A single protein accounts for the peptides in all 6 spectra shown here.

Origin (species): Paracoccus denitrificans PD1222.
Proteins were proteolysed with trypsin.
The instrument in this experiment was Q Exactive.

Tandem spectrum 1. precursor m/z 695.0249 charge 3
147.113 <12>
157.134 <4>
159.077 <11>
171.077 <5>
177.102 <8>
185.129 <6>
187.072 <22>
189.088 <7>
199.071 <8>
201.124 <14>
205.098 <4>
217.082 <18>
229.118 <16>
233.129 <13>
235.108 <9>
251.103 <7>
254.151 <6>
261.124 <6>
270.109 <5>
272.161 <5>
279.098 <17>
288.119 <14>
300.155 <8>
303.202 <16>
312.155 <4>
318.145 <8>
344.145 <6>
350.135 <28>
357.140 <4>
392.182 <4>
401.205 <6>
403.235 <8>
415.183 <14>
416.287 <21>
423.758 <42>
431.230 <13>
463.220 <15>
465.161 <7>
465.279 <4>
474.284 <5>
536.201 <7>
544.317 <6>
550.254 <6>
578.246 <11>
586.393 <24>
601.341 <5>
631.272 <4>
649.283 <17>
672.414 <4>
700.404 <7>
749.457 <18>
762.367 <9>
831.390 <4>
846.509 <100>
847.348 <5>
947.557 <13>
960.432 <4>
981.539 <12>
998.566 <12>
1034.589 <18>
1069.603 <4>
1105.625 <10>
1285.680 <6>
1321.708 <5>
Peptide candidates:
1. ADIDYALSEASTPYGIIGVK [99%]
Marked peaks:
147.11 y1
157.13 internal AL-CO
159.08 a2
171.08 internal ST-H2O
185.13 internal AL
187.07 b2
189.09 internal ST
199.07 internal SE-H2O
201.12 internal LS
217.08 internal SE
229.12 internal DI
233.13 internal PY-CO
235.11 internal YA
251.10 internal DY-CO
261.12 internal PY
270.11 internal SEA-H2O
272.16 a3
279.10 internal DY
288.12 internal SEA
300.16 b3
303.20 y3
318.15 internal PYG
344.15 internal DID
350.14 internal DYA
392.18 internal IDY
401.21 internal ALSE
415.18 b4
416.29 y4
423.76 y8 2+
431.23 internal PYGI
463.22 internal IDYA
465.28 y9-H2O 2+
474.28 y9 2+
544.32 y11-H2O 2+
550.25 a5
578.25 b5
586.39 y6
631.27 b6-H2O
649.28 b6
749.46 y7
762.37 b7
831.39 b8-H2O
846.51 y8
947.56 y9
960.43 b9-H2O
1034.59 y10
1105.63 y11
1321.71 y13

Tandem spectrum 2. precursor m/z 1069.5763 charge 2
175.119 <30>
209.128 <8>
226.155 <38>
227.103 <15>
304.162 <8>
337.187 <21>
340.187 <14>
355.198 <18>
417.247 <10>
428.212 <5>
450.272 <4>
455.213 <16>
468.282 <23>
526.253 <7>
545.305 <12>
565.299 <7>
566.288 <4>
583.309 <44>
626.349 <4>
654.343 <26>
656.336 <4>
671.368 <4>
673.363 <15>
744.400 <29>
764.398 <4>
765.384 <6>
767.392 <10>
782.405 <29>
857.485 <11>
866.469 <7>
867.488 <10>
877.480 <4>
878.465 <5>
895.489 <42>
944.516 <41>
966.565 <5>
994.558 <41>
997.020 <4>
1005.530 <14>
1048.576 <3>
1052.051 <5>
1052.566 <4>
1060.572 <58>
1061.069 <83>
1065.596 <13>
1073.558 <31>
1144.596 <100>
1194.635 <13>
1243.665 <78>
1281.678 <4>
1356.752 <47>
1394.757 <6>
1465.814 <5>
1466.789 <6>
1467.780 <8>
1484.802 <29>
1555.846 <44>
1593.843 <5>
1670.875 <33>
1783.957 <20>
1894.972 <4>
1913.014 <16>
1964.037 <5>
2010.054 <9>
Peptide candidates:
1. KPELDAQLVAESIAQQLER [99%]
Marked peaks:
175.12 y1
209.13 b2-NH3
226.16 b2
227.10 internal PE
304.16 y2
337.19 b3-H2O
340.19 internal PEL
355.20 b3
417.25 y3
428.21 internal LDAQ
450.27 b4-H2O
455.21 internal PELD
468.28 b4
526.25 internal PELDA
545.31 y4
565.30 b5-H2O
566.29 b5-NH3
583.31 b5
626.35 a6
654.34 b6
656.34 y5-NH3
673.36 y5
744.40 y6
764.40 b7-H2O
765.38 b7-NH3
782.41 b7
857.49 y7
867.49 a8
877.48 b8-H2O
878.47 b8-NH3
895.49 b8
944.52 y8
966.57 a9
994.56 b9
997.02 y18-NH3 2+
1005.53 y18 2+
1048.58 b10-NH3
1060.57 precursor-H2O 2+
1061.07 precursor-NH3 2+
1065.60 b10
1073.56 y9
1144.60 y10
1194.64 b11
1243.67 y11
1281.68 b12
1356.75 y12
1394.76 b13
1466.79 y13-H2O
1467.78 y13-NH3
1484.80 y13
1555.85 y14
1593.84 b15
1670.88 y15
1783.96 y16
1894.97 y17-H2O
1913.01 y17
1964.04 b18
2010.05 y18

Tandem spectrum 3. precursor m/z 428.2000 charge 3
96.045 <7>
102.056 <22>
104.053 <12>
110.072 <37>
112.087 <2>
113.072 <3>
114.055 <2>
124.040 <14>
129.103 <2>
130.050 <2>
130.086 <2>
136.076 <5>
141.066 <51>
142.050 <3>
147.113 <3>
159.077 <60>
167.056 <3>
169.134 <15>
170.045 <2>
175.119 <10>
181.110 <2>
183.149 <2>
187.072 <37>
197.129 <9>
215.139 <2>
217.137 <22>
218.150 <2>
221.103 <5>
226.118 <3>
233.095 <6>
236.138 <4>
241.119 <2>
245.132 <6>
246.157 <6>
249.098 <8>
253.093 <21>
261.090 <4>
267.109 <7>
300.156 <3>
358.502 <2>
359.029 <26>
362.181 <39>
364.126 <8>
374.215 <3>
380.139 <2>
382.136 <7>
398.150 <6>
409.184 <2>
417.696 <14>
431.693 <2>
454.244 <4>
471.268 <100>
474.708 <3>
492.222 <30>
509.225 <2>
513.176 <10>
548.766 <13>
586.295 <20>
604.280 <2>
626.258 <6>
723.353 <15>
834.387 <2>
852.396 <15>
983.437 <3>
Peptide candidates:
1. GEIMEHDPQAR [99%]
Marked peaks:
102.06 imm E
104.05 imm M
110.07 imm H
112.09 imm R-NH3
159.08 a2
175.12 y1
187.07 b2
217.14 internal IM-CO
226.12 internal PQ
233.10 internal ME-CO
236.14 y4 2+
245.13 internal IM
246.16 y2
249.10 internal EH-H2O
253.09 internal HD
261.09 internal ME
267.11 internal EH
300.16 b3
362.18 y6 2+
364.13 internal EHD-H2O
374.22 y3
380.14 internal MEH-H2O
382.14 internal EHD
398.15 internal MEH
417.70 y7-H2O 2+
454.24 y4-NH3
471.27 y4
492.22 y8 2+
513.18 internal MEHD
548.77 y9 2+
586.30 y5
604.28 y10-H2O 2+
723.35 y6
834.39 y7-H2O
852.40 y7
983.44 y8

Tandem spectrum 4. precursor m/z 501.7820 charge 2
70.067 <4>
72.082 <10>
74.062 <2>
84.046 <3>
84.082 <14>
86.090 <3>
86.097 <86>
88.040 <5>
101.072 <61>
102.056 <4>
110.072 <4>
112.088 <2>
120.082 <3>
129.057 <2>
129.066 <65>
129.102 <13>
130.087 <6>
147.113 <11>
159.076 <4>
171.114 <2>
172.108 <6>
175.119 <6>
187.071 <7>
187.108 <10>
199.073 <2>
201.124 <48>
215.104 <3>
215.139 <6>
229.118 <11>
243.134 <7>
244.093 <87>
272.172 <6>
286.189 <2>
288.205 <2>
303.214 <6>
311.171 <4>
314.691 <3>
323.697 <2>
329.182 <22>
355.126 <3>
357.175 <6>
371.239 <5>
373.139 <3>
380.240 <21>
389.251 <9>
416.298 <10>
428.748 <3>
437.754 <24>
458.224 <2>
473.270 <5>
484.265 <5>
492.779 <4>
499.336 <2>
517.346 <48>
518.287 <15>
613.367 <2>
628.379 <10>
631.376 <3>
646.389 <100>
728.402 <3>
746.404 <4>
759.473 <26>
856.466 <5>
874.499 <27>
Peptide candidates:
1. GADIETLRK [99%]
Marked peaks:
84.08 imm K-NH3
86.10 imm L/I
88.04 imm D
101.07 a2
102.06 imm E
112.09 imm R-NH3
129.07 b2
129.10 y1-H2O
130.09 y1-NH3
147.11 y1
159.08 internal AD-CO
187.07 internal AD
201.12 internal DI-CO
215.14 internal TL
229.12 internal DI
243.13 internal IE
244.09 b3
286.19 y2-NH3
303.21 y2
314.69 y5-H2O 2+
323.70 y5 2+
329.18 a4
357.18 b4
371.24 internal TLR
380.24 y6 2+
416.30 y3
428.75 y7-H2O 2+
437.75 y7 2+
473.27 y8 2+
492.78 precursor-H2O 2+
499.34 y4-H2O
517.35 y4
628.38 y5-H2O
646.39 y5
759.47 y6
874.50 y7

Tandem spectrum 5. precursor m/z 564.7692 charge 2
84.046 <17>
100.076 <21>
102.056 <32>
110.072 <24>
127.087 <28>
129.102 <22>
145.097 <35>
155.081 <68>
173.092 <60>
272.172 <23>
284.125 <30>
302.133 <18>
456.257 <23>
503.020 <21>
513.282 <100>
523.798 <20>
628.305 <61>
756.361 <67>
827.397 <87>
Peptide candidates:
1. ATEAQDGPSPR [99%]
Marked peaks:
84.05 imm E-H2O
102.06 imm E
145.10 a2
155.08 b2-H2O
173.09 b2
272.17 y2
284.13 b3-H2O
302.13 b3
456.26 y4
513.28 y5
628.31 y6
756.36 y7
827.40 y8

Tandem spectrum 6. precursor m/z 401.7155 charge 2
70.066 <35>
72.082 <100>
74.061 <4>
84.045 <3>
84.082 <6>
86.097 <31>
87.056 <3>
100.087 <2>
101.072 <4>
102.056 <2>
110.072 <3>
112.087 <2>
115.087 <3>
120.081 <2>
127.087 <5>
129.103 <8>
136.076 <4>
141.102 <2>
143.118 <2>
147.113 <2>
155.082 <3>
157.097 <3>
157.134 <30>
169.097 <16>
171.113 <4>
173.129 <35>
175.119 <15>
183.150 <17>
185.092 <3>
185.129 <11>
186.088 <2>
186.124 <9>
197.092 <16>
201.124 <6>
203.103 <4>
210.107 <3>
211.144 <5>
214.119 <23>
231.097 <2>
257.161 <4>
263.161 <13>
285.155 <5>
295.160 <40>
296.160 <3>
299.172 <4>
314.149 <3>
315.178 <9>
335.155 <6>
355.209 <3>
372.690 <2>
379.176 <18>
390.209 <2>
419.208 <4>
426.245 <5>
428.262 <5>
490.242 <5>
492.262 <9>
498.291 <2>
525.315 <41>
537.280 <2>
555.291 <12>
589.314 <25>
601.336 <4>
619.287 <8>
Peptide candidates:
1. VNPIGM(ox)R [95%]
Marked peaks:
70.07 imm P
72.08 imm V
86.10 imm L/I
87.06 imm N
112.09 imm R-NH3
143.12 internal IG-CO
171.11 internal IG
175.12 y1
183.15 internal PI-CO
186.12 a2
197.09 b2-NH3
211.14 internal PI
214.12 b2
263.16 y5-CH4SO 2+
295.16 y5 2+
315.18 y3-CH4SO
379.18 y3
428.26 y4-CH4SO
492.26 y4
525.32 y5-CH4SO
589.31 y5

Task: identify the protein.
Small ribosomal subunit protein uS3 (rpsC, A1B033).

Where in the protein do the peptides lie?
VNPIGMR (5-11), GADIETLRK (81-89), KPELDAQLVAESIAQQLER (108-126), ADIDYALSEASTPYGIIGVK (180-199), GEIMEHDPQAR (205-215), ATEAQDGPSPR (219-229).

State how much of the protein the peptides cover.
A total of 77 of 240 residues (32%).